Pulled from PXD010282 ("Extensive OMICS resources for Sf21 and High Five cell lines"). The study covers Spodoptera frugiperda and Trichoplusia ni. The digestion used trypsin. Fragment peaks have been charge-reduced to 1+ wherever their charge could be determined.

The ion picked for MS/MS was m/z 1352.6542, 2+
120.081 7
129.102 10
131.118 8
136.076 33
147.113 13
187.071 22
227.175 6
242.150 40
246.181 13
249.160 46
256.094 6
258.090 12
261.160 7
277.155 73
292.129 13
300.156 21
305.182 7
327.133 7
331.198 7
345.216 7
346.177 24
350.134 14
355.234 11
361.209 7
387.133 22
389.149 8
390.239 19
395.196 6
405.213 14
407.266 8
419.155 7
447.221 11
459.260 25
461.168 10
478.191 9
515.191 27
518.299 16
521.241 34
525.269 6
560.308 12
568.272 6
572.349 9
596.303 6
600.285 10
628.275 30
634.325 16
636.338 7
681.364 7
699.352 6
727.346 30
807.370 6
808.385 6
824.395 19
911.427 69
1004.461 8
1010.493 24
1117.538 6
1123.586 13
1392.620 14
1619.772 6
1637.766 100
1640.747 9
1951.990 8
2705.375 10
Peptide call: YLLQYGESIPC(+57.02)EQLVSW(+3.99)LC(+57.02)DVK
Posterior probability: 90%
Other contenders: nothing close
Molecular formula: C121H186N28O38S2
Monoisotopic mass: 2703.2924 Da
Error: +0.5 ppm
Precursor neutral mass: 2703.294 Da
Fragment matches: [(1637.766, "y13"), (277.155, "b2"), (911.427, "y7"), (249.160, "a2"), (242.150, "internal LQ"), (521.241, "y4"), (136.076, "Imm-Y"), (628.275, "internal PC(+57.02)EQL"), (727.346, "internal PC(+57.02)EQLV"), (515.191, "internal PC(+57.02)EQ"), (1010.493, "y8"), (387.133, "internal PC(+57.02)E"), (187.071, "internal GE"), (390.239, "b3"), (824.395, "y6"), (518.299, "b4"), (634.325, "y5"), (405.213, "internal LQY"), (350.134, "internal YGE"), (246.181, "y2"), (1123.586, "y9"), (147.113, "y1"), (292.129, "internal QY"), (258.090, "internal PC(+57.02)"), (355.234, "internal LLQ"), (129.102, "y1-H2O"), (478.191, "internal QYGE"), (389.149, "internal LC(+57.02)D"), (681.364, "b5"), (361.209, "y3"), (1619.772, "y13-H2O"), (807.370, "y6-NH3"), (227.175, "internal LL")]